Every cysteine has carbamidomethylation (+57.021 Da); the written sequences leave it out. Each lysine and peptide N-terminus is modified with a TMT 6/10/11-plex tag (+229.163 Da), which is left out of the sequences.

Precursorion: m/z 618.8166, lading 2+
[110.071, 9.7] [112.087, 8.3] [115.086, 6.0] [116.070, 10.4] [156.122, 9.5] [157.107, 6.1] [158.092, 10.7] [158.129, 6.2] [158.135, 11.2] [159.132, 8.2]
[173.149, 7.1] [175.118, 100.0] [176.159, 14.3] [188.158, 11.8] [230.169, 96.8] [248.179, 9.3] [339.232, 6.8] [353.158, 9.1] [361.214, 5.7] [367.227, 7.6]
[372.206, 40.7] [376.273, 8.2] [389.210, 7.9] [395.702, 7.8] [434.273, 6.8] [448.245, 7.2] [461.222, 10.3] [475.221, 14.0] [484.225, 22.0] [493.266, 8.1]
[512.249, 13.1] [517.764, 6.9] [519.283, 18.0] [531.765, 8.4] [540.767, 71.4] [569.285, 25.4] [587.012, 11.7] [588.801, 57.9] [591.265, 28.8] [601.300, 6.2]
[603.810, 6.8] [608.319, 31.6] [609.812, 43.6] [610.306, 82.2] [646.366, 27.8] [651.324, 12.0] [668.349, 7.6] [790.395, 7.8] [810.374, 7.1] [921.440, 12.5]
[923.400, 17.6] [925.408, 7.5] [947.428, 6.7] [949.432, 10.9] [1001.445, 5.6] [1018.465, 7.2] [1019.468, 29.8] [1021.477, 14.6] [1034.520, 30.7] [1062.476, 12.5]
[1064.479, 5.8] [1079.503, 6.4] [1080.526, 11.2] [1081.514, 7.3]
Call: HSDNIMIR with a sodium ion in place of a proton (+21.982 Da); the site is not settled [90%]
Fragment assignments:
[110.071, 9.7] [immonium H] [112.087, 8.3] [immonium R-NH3] [115.086, 6.0] [?] [116.070, 10.4] [?] [156.122, 9.5] [?] [157.107, 6.1] [y1-H2O] [158.092, 10.7] [y1-NH3] [158.129, 6.2] [?] [158.135, 11.2] [?] [159.132, 8.2] [?]
[173.149, 7.1] [?] [175.118, 100.0] [y1] [176.159, 14.3] [?] [188.158, 11.8] [?] [230.169, 96.8] [whole tag] [248.179, 9.3] [?] [339.232, 6.8] [a1] [353.158, 9.1] [b4++] [361.214, 5.7] [?] [367.227, 7.6] [b1]
[372.206, 40.7] [?] [376.273, 8.2] [?] [389.210, 7.9] [?] [395.702, 7.8] [?] [434.273, 6.8] [?] [448.245, 7.2] [?] [461.222, 10.3] [?] [475.221, 14.0] [b6++] [484.225, 22.0] [?] [493.266, 8.1] [?]
[512.249, 13.1] [?] [517.764, 6.9] [?] [519.283, 18.0] [?] [531.765, 8.4] [b7++] [540.767, 71.4] [?] [569.285, 25.4] [?] [587.012, 11.7] [?] [588.801, 57.9] [?] [591.265, 28.8] [b3] [601.300, 6.2] [?]
[603.810, 6.8] [?] [608.319, 31.6] [?] [609.812, 43.6] [prec-H2O++] [610.306, 82.2] [prec-NH3++] [646.366, 27.8] [y5] [651.324, 12.0] [?] [668.349, 7.6] [?] [790.395, 7.8] [?] [810.374, 7.1] [?] [921.440, 12.5] [a6]
[923.400, 17.6] [?] [925.408, 7.5] [?] [947.428, 6.7] [?] [949.432, 10.9] [b6] [1001.445, 5.6] [?] [1018.465, 7.2] [?] [1019.468, 29.8] [?] [1021.477, 14.6] [?] [1034.520, 30.7] [?] [1062.476, 12.5] [?]
[1064.479, 5.8] [?] [1079.503, 6.4] [?] [1080.526, 11.2] [?] [1081.514, 7.3] [?]

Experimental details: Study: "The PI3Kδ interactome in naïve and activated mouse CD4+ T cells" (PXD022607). Organism of origin: Mus musculus. Experimental condition: material: CD4+ T cell blasts; extract: streptavidin affinity purification; mixed: p110δ-AviTag vs control pull-down, unstimulated vs TCR-stimulated. The protein sample was treated with trypsin for digestion. How were the spectra acquired? On Q Exactive Plus, using HCD.